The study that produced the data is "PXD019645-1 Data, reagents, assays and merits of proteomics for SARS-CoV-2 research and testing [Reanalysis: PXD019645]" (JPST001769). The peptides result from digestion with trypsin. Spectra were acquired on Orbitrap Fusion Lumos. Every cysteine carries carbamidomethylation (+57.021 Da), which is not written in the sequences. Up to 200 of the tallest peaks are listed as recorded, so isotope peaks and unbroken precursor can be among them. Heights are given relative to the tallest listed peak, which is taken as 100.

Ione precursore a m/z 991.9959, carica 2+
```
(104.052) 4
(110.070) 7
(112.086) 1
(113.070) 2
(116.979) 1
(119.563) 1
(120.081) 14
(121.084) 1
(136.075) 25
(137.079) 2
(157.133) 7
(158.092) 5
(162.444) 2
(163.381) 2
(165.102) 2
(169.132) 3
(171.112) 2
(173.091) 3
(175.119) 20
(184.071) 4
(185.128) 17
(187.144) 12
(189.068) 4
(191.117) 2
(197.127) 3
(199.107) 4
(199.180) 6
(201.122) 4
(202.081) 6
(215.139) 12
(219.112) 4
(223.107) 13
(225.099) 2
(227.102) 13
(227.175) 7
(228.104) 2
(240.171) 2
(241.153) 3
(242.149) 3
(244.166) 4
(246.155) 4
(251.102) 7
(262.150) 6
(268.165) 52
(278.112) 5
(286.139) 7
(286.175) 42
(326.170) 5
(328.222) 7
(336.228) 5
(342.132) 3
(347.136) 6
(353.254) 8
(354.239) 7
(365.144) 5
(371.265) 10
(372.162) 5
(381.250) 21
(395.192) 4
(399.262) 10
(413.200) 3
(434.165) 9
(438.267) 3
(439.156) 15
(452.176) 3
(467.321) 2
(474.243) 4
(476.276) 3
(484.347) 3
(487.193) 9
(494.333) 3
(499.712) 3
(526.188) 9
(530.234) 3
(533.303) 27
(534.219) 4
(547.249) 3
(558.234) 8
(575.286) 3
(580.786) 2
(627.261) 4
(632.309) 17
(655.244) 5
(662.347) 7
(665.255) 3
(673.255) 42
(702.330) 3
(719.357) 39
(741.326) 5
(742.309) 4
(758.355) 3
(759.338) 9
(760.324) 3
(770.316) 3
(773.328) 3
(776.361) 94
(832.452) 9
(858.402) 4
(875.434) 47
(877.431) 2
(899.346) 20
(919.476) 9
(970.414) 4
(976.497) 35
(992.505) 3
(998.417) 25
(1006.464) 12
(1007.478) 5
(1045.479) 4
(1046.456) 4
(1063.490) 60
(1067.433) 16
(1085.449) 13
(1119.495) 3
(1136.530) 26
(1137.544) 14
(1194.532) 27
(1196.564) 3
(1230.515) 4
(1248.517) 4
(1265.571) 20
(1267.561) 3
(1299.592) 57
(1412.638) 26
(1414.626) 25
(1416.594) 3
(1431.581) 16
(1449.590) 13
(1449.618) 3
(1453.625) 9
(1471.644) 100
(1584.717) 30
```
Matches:
- LATLLGDYCGSLGEGTISR (99%)
PTMs: only the fixed ones | Formula: C84H139N23O30S | Error: -0.3 ppm | Matched intensity: 45% | Bonds covered: 16 of 18 | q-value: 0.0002 | Measured neutral mass: 1981.977 Da
Annotation: imm. R-NH3 (112.086) | imm. Y (136.075) | imm. Y isotope (137.079) | a2 (157.133) | y1-NH3 (158.092) | internal-LG (171.112) | internal-AT (173.091) | y1 (175.119) | b2 (185.128) | internal-TL-CO (187.144) | internal-TL-H2O (197.127) | internal-LL-CO (199.180) | internal-SL (201.122) | internal-TL (215.139) | internal-LL (227.175) | y2 (262.150) | b3-H2O (268.165) | internal-LGD (286.139) | b3 (286.175) | internal-TLL (328.222) | a4 (371.265) | b4-H2O (381.250) | b4 (399.262) | y4 (476.276) | b5-H2O (494.333) | y5 (533.303) | y6 (662.347) | y7-NH3 (702.330) | y7 (719.357) | y8 (832.452) | y9 (919.476) | y10 (976.497) | y11-NH3 (1119.495) | y11 (1136.530) | y12 (1299.592) | y13 (1414.626) | y14-H2O (1453.625) | y14 (1471.644) | y15 (1584.717)